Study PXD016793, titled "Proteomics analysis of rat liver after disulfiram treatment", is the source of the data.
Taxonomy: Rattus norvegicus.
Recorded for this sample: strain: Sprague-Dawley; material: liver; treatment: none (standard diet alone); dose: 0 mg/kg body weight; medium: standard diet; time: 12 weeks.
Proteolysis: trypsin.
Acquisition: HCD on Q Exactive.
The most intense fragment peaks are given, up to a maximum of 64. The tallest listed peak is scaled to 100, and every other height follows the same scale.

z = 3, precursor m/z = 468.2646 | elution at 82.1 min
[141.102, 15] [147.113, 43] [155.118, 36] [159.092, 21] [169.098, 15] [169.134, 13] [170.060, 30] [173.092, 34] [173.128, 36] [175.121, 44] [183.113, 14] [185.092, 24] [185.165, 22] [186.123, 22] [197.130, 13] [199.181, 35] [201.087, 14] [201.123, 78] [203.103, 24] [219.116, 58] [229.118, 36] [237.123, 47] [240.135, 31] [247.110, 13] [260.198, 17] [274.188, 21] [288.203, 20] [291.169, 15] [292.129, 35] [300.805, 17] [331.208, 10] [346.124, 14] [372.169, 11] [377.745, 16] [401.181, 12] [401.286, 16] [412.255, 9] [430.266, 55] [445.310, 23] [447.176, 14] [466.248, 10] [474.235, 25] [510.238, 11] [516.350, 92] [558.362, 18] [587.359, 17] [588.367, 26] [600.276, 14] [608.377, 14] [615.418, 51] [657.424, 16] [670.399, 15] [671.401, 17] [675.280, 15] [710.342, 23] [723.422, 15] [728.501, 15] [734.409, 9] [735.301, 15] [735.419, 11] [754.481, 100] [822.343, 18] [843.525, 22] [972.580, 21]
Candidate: VETTEDLVAK(+57.02)LK (high)
Modified residues: carbamidomethylation on K10
Theoretical neutral mass: 1401.7715 Da
Error: +0.3 ppm
Backbone bonds with an ion: 9 of 11
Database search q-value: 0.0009
Source protein: Electron transfer flavoprotein subunit beta (Etfb, Q68FU3)
Observed mass: 1401.772 Da
Fragment matches: 147.113 y1; 201.123 a2; 229.118 b2; 260.198 y2; 346.124 int(TED); 445.310 y3; 516.350 y4; 615.418 y5; 675.280 b6; 728.501 y6; 843.525 y7; 972.580 y8